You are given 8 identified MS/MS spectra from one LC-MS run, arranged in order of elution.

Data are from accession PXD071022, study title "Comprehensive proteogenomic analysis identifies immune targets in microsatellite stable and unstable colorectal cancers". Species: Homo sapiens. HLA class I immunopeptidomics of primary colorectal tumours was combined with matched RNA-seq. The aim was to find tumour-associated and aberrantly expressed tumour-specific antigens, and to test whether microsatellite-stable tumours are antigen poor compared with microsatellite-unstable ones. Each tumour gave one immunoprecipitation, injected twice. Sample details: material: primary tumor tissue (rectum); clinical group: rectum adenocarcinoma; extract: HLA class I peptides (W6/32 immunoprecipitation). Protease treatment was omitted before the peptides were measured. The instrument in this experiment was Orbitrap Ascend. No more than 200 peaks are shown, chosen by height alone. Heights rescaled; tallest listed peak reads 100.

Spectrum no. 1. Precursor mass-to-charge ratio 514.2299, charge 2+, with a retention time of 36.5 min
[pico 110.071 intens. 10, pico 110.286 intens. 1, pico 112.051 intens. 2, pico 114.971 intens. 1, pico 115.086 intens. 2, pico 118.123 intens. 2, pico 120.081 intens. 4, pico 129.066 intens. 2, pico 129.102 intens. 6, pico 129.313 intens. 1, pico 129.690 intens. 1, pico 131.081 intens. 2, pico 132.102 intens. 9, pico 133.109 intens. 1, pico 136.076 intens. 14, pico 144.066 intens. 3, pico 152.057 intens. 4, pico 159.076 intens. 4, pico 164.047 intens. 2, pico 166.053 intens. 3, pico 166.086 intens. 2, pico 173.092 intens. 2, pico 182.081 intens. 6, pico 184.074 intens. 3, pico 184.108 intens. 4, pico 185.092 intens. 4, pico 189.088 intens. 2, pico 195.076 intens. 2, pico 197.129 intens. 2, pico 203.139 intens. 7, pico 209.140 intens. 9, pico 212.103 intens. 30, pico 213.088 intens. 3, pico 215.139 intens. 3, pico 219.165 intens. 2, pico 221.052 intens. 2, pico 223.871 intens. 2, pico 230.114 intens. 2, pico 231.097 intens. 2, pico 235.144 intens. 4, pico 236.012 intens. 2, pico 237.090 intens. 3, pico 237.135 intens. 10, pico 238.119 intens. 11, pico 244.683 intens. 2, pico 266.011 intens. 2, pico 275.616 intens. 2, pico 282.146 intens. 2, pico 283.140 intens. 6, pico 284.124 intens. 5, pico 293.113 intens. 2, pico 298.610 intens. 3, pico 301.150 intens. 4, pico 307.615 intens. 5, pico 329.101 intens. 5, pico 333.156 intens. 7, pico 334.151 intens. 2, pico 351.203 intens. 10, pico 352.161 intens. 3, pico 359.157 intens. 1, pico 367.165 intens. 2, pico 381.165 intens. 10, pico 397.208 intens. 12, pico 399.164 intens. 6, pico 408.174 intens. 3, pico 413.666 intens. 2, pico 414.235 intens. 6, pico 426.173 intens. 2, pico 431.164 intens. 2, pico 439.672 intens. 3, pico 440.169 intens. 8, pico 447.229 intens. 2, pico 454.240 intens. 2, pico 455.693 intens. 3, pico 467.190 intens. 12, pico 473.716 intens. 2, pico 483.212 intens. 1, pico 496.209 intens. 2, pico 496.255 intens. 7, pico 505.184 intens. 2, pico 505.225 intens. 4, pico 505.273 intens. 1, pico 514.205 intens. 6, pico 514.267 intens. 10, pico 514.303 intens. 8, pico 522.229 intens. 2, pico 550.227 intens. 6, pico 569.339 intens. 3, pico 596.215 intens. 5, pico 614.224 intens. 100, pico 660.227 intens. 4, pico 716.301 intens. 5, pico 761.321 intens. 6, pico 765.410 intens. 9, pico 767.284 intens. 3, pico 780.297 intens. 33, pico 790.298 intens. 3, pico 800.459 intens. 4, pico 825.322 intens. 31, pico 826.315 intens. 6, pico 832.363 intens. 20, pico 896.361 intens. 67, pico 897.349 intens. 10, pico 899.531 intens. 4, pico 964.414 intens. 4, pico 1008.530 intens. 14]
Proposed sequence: HVDDM(+15.99)PNAL (very strong)
Mass error: +1.2 ppm; Matched intensity: 53%; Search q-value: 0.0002
Assigned peaks:
b5 614.22
b8 896.36
b7 825.32
internal PN 212.10
b8-CH4SO 832.36
y4-NH3 397.21
b4 467.19
b2 237.14
immonium H 110.07
y1 132.10
a2 209.14
b8-NH3^2 440.17
y2 203.14
internal PNA 283.14
y4 414.24
b7-CH4SO 761.32
b5-CH4SO 550.23
b5^2 307.62
b5-H2O 596.22
precursor-H2O^2 505.23
internal PN-CO 184.11
b5-H2O^2 298.61
b3 352.16
b8-H2O^2 439.67
b3-H2O 334.15

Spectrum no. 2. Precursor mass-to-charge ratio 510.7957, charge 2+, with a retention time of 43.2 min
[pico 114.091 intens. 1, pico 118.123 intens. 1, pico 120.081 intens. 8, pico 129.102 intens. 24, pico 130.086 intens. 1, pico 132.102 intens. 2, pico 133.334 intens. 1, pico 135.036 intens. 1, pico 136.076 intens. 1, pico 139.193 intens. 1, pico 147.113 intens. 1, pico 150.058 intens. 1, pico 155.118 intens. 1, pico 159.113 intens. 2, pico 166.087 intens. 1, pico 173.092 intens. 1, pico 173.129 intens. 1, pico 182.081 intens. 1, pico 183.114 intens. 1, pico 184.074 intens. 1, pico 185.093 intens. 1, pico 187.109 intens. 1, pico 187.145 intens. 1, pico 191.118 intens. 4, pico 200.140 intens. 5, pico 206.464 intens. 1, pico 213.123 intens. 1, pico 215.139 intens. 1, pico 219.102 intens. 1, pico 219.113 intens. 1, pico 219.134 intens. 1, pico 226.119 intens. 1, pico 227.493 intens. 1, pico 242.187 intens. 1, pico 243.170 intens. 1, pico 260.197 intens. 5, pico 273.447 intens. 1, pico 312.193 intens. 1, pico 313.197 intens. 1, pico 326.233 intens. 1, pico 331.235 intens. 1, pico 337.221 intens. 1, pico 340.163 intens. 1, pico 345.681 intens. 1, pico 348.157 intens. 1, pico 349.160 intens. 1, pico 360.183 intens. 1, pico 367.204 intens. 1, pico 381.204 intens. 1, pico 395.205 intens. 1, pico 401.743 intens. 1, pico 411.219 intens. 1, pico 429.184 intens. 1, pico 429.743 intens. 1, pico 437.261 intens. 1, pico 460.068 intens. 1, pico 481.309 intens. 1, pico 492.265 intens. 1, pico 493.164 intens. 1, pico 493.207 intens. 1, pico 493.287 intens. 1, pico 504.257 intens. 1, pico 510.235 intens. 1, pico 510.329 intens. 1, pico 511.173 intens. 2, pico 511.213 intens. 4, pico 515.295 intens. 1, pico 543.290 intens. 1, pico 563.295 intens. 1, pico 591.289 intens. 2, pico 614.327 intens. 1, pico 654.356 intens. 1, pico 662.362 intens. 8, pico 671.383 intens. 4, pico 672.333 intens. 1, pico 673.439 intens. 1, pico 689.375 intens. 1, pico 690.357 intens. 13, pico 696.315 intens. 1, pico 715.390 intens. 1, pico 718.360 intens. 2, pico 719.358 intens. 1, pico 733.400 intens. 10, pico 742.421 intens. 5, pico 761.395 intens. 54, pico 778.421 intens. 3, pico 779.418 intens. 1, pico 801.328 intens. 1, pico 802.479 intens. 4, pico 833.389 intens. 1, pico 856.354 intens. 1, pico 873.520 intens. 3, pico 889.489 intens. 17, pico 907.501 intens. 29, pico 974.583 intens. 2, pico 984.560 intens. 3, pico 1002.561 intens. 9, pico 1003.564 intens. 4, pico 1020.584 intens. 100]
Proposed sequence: FAERSVAKL (very strong)
Mass error: +0.5 ppm; Matched intensity: 66%; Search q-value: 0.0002
Assigned peaks:
precursor 1020.58
b7 761.40
b8 889.49
b6 690.36
a7 733.40
a6 662.36
immonium F 120.08
y2 260.20
y7 802.48
a2 191.12
y8 873.52
b5 591.29
y1 132.10
y2-NH3 243.17
b4 504.26
b2 219.11
y3 331.24
y8^2 437.26
y6 673.44
b3 348.16
b7^2 381.20
b6^2 345.68
a5 563.30
y6^2 337.22
y7^2 401.74
y2-H2O 242.19
y1-H2O 114.09
b3 iso1 349.16

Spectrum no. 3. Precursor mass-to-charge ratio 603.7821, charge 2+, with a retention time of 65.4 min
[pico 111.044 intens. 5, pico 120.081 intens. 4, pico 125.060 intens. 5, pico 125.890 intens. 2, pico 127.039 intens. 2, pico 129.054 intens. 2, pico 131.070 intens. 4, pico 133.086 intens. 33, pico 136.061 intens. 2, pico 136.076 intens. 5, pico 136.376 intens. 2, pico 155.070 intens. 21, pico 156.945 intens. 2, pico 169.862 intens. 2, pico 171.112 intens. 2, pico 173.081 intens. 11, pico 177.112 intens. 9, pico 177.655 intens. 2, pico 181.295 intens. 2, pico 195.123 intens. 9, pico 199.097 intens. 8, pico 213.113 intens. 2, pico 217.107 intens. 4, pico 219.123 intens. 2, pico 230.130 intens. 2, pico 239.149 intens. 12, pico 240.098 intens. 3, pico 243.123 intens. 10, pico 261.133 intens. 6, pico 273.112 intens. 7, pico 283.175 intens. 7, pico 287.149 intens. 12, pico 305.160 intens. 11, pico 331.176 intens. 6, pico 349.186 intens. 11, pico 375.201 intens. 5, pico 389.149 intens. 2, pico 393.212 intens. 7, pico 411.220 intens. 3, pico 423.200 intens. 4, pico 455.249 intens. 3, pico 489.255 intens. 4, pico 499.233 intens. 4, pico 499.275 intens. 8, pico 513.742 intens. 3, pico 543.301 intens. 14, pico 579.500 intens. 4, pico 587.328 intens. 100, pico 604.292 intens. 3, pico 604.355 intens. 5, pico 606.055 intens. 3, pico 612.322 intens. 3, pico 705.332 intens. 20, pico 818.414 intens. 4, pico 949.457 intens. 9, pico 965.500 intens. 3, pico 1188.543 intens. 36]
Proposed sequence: QEMISEQRW (strong)
Mass error: -0.2 ppm; Matched intensity: 9%; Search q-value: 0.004
Assigned peaks:
y5 705.33
y7 949.46
y3 489.26
y6 818.41
b2-H2O 240.10
b3 389.15

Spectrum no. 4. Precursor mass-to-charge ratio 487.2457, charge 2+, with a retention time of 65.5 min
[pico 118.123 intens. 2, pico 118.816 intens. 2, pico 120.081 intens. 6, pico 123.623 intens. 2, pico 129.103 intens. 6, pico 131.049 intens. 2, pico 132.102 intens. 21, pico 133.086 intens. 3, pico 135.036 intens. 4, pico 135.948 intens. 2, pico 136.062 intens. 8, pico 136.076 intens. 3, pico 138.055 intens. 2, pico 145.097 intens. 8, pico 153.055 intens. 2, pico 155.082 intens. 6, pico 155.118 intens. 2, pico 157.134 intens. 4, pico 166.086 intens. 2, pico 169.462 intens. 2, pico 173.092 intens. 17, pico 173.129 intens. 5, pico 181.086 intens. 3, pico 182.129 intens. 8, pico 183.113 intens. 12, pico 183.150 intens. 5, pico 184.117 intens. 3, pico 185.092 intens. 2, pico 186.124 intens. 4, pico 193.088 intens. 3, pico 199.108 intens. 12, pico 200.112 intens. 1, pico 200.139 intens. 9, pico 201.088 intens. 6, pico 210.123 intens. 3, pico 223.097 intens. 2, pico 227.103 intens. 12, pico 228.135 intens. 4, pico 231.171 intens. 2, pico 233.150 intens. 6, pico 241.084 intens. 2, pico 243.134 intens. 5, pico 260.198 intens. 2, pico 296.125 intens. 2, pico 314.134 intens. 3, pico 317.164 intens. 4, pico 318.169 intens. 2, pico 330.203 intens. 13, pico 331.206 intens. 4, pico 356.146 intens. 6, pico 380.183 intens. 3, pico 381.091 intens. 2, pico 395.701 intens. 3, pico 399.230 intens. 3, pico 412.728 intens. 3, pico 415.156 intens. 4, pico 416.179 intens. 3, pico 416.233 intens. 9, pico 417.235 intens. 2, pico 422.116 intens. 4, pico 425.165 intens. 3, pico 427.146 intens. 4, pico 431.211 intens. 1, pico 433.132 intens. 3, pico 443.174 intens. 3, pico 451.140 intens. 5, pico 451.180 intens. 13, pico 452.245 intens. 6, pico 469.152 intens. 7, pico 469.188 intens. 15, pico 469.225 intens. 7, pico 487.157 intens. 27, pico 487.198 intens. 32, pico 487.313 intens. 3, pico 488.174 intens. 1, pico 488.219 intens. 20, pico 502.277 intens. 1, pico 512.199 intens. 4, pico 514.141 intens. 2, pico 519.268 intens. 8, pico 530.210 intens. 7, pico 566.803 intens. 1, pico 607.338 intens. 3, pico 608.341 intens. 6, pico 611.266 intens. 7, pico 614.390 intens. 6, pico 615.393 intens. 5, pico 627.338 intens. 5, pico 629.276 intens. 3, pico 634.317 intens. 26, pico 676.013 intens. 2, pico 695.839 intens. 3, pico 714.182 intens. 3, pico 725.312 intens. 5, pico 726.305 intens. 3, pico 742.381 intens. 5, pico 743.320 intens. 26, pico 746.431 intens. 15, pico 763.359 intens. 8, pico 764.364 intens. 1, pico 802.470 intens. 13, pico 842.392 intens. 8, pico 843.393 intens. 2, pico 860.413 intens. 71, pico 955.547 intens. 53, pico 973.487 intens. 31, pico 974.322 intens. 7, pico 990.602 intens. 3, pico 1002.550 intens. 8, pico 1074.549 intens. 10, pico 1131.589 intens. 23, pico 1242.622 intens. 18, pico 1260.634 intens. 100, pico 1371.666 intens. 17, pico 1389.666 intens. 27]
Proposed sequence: SPEESVNVL (strong)
Mass error: +0.5 ppm; Matched intensity: 13%; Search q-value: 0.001
Assigned peaks:
precursor 973.49
b7 743.32
y1 132.10
b8 842.39
b5 530.21
b6-H2O 611.27
b7-H2O 725.31
b5-H2O 512.20
b3 314.13
b6 629.28
b4-H2O 425.17
b4 443.17
b3-H2O 296.13
b2 185.09
y2 231.17
b8 iso1 843.39

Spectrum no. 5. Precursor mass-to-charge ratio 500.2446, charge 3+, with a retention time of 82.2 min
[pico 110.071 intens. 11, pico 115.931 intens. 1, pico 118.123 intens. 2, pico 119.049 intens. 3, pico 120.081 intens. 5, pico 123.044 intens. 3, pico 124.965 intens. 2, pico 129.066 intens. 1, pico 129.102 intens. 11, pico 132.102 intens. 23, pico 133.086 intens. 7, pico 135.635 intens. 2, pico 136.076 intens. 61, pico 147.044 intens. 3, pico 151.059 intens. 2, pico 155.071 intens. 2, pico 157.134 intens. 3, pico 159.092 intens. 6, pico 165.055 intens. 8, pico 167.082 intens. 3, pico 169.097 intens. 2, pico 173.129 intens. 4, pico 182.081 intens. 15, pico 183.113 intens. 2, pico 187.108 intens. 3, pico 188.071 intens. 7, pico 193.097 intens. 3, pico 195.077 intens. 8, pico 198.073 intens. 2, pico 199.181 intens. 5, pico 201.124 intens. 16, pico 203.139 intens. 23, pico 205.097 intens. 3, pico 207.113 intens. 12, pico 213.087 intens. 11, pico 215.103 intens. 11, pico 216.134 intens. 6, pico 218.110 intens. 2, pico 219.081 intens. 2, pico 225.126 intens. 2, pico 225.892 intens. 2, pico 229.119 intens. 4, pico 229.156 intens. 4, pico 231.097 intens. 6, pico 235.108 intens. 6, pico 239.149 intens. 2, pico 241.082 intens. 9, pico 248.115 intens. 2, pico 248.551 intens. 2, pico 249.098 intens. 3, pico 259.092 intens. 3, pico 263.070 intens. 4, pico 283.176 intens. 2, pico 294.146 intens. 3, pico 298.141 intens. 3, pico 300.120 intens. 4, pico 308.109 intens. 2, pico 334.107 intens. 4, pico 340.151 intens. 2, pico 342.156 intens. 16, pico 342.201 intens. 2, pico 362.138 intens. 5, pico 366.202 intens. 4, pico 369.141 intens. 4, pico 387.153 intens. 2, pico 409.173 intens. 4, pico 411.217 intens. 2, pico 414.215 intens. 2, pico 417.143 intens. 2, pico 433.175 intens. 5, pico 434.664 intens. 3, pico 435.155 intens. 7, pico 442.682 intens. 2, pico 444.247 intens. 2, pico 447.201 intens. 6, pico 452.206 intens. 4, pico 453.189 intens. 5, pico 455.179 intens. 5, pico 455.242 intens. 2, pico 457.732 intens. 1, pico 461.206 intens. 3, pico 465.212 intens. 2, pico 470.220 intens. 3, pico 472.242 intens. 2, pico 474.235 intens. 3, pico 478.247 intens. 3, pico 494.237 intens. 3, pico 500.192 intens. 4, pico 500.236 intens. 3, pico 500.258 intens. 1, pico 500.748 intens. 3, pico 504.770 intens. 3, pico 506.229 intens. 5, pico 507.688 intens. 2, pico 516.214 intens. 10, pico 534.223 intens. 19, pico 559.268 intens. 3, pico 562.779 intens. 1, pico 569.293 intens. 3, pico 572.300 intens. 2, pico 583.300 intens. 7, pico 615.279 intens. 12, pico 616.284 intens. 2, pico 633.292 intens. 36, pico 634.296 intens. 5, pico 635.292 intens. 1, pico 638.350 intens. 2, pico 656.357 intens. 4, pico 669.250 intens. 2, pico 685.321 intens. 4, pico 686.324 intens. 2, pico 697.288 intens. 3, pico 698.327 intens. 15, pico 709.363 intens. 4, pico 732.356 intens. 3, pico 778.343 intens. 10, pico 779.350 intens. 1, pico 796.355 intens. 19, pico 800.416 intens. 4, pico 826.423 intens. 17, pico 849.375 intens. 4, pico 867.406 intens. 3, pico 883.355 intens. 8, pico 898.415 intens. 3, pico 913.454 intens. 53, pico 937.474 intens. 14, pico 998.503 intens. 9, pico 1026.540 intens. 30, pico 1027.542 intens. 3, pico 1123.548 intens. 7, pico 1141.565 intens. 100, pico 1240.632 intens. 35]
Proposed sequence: EEVDLSKDIQHW (very strong)
Mass error: +1.3 ppm; Matched intensity: 37%; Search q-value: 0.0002
Assigned peaks:
y9 1141.57
y7 913.45
y10 1240.63
y8 1026.54
y6 826.42
y2 342.16
y5 698.33
immonium H 110.07
b2-H2O 241.08
y9-H2O 1123.55
y4 583.30
a2 231.10
immonium W 159.09
b4-H2O 455.18
y3-NH3 453.19
y3-H2O 452.21
y8-H2O^2 504.77
y8 iso1 1027.54
y3 470.22
b8-H2O 898.42
precursor-H2O^3 494.24
b2 259.09
y1 205.10
internal DLSK 444.25
b3-H2O 340.15
y10^3 414.22

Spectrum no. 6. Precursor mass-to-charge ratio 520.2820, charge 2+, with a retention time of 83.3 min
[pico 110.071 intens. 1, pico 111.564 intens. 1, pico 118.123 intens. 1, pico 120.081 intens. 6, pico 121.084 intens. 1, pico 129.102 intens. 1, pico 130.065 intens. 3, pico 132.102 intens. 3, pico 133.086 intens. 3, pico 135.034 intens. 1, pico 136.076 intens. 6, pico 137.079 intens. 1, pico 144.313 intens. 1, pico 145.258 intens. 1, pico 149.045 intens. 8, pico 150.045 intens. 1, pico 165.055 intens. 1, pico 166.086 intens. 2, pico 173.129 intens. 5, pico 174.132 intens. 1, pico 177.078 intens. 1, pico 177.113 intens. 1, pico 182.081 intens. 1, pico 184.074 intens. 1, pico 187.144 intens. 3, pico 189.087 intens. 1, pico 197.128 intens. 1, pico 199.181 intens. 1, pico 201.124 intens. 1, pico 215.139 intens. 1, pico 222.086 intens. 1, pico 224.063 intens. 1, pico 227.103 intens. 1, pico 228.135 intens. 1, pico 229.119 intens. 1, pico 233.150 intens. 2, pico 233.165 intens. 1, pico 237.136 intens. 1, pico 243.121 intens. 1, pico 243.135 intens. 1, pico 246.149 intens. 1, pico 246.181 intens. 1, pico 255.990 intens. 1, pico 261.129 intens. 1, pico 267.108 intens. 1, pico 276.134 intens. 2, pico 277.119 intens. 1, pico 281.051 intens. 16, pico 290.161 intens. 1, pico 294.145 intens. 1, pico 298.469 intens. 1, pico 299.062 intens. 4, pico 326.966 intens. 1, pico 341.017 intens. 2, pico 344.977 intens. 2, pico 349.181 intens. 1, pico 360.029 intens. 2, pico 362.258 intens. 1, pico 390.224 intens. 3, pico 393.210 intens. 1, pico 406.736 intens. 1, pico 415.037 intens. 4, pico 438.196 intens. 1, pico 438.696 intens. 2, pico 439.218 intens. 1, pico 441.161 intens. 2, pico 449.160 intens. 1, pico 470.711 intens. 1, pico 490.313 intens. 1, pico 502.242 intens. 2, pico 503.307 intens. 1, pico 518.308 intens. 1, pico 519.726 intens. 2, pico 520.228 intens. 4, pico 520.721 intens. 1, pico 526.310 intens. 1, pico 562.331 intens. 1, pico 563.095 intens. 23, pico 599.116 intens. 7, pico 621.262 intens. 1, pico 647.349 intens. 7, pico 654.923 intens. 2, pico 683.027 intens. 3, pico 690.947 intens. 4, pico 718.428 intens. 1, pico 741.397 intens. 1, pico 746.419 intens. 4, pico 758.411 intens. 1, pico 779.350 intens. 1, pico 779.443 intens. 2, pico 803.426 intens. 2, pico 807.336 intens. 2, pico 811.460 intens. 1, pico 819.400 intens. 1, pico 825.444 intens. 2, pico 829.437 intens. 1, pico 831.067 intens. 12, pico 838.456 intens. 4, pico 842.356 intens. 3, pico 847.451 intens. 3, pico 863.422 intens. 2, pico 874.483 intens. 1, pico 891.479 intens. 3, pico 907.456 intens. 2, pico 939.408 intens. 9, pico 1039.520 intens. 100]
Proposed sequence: HVAPLEVQF (strong)
Mass error: -0.4 ppm; Matched intensity: 10%; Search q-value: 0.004
Assigned peaks:
b6 647.35
immonium F 120.08
b7 746.42
y1 166.09
y2-H2O 276.13
y7 803.43
b5 518.31
b8 874.48
a5 490.31
b2 237.14
a7 718.43
y3 393.21
y2 294.15
y2-NH3 277.12
b3-H2O 290.16
immonium H 110.07
immonium F iso1 121.08

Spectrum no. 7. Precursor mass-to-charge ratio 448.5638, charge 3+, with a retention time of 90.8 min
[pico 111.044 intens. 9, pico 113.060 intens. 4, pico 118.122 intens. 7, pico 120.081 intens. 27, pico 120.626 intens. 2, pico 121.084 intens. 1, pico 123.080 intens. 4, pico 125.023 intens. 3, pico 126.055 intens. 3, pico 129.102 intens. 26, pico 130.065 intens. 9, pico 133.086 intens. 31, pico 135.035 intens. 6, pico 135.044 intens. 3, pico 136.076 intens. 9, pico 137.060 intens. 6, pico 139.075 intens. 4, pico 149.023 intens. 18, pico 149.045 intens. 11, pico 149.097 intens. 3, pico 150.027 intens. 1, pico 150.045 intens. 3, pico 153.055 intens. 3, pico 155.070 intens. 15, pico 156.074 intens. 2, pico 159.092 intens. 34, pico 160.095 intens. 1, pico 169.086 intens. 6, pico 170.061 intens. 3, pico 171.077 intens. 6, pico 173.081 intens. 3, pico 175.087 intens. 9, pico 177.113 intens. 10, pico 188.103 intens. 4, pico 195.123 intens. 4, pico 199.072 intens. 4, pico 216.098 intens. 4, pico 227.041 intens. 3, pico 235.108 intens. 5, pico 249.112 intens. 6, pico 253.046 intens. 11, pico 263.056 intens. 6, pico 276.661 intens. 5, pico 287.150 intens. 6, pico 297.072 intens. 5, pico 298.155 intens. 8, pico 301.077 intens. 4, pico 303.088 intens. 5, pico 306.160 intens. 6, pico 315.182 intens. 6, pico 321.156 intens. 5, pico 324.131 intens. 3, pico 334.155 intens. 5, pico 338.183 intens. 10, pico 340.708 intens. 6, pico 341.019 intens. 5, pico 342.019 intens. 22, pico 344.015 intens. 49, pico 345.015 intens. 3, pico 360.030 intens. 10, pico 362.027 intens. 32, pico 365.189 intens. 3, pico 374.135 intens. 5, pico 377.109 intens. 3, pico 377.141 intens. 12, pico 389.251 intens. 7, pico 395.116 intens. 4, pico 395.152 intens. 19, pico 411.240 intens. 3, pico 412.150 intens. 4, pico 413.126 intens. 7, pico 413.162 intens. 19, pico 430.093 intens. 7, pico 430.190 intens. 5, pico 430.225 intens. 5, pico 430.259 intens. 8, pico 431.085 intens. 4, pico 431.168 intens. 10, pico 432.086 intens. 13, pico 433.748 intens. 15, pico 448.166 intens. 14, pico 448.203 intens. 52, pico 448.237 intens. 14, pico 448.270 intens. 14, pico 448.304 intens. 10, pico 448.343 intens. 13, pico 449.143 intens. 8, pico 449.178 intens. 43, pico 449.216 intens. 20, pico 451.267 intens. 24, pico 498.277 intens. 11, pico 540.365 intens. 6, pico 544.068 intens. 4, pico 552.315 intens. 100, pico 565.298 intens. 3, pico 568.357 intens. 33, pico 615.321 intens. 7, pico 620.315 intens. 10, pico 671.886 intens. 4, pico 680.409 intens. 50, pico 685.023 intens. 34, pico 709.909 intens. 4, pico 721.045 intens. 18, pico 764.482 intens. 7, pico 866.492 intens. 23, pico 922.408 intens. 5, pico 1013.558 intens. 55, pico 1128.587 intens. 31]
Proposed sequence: NTDFWKTLRY (very strong)
Mass error: +1.9 ppm; Matched intensity: 33%; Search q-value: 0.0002
Assigned peaks:
y4 552.32
y7 1013.56
y5 680.41
immonium W 159.09
y8 1128.59
immonium F 120.08
y3 451.27
y6 866.49
y6^2 433.75
y7-H2O^2 498.28
y2 338.18
immonium Y 136.08
y9^2 615.32
y5^2 340.71
y4^2 276.66
y2-NH3 321.16
b2 216.10
b2-NH3 199.07
a2 188.10
immonium F iso1 121.08
immonium W iso1 160.10

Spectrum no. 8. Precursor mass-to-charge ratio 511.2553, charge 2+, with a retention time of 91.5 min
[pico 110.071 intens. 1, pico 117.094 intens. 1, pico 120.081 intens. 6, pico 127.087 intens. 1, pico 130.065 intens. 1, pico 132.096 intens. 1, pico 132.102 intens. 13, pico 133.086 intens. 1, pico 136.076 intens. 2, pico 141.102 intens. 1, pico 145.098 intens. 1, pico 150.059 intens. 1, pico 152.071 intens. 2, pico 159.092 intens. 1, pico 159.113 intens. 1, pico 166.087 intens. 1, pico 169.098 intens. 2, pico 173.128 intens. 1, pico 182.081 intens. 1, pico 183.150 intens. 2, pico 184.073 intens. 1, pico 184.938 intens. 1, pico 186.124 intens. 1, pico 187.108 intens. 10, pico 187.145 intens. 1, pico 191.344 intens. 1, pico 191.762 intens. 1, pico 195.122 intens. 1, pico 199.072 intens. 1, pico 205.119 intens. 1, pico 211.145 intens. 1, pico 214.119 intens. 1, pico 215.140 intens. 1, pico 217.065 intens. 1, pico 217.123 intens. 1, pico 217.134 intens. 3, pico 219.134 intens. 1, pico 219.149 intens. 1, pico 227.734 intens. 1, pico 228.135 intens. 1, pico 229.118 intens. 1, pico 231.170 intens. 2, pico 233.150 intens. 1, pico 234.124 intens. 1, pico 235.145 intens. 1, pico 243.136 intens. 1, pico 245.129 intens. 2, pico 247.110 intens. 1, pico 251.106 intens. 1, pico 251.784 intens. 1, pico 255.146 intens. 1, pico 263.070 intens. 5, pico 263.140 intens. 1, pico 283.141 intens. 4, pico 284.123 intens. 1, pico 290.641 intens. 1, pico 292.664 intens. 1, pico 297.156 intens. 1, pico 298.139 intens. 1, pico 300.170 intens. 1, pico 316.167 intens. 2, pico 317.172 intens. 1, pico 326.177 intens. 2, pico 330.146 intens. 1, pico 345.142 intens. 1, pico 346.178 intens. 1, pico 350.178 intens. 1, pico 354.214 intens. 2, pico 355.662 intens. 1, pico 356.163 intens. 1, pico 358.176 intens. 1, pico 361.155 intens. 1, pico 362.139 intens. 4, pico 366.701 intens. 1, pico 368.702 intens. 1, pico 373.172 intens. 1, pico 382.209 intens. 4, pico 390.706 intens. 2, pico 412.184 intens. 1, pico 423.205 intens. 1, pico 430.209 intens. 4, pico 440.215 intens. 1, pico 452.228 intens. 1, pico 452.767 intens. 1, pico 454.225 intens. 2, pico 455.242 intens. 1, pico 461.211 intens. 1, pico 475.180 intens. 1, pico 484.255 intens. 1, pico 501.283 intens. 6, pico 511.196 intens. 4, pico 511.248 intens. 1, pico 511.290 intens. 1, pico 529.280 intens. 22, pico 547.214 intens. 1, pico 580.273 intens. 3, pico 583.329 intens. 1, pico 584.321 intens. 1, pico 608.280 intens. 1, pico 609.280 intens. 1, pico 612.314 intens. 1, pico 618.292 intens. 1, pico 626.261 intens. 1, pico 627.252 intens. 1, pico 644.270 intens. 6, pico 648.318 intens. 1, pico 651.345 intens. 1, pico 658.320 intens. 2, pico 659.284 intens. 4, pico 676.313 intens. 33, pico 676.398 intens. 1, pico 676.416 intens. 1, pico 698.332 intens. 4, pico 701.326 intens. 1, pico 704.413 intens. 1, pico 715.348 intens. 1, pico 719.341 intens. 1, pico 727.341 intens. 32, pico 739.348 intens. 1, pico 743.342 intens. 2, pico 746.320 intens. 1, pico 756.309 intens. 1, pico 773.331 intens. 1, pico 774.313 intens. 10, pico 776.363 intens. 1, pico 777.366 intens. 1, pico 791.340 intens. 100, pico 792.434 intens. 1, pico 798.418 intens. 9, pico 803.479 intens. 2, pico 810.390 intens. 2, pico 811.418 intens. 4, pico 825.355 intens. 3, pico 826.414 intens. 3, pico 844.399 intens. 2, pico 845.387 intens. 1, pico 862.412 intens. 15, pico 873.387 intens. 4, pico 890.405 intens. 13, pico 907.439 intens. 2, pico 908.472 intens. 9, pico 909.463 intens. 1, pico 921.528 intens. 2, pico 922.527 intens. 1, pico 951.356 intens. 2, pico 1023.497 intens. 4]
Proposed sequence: FPANVM(+15.99)DVI (very strong)
Mass error: +1.0 ppm; Matched intensity: 67%; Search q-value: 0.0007
Assigned peaks:
b7 791.34
b6 676.31
b7-CH4SO 727.34
b5 529.28
a8 862.41
b8 890.41
y1 132.10
b7-NH3 774.31
a5 501.28
internal PANVM(+15.99)D 644.27
immonium F 120.08
internal M(+15.99)D 263.07
internal PANV 382.21
b4 430.21
b8-NH3 873.39
b6-NH3 659.28
internal VM(+15.99)D 362.14
internal PAN 283.14
a2 217.13
b8-CH4SO 826.41
y2 231.17
internal PA 169.10
b2 245.13
b3 316.17
a6 648.32
b6-CH4SO 612.31
internal PA-CO 141.10
b7-H2O 773.33
internal NVM(+15.99) 361.16
internal NV-CO 186.12
internal VM(+15.99) 247.11
b3 iso1 317.17
internal NV 214.12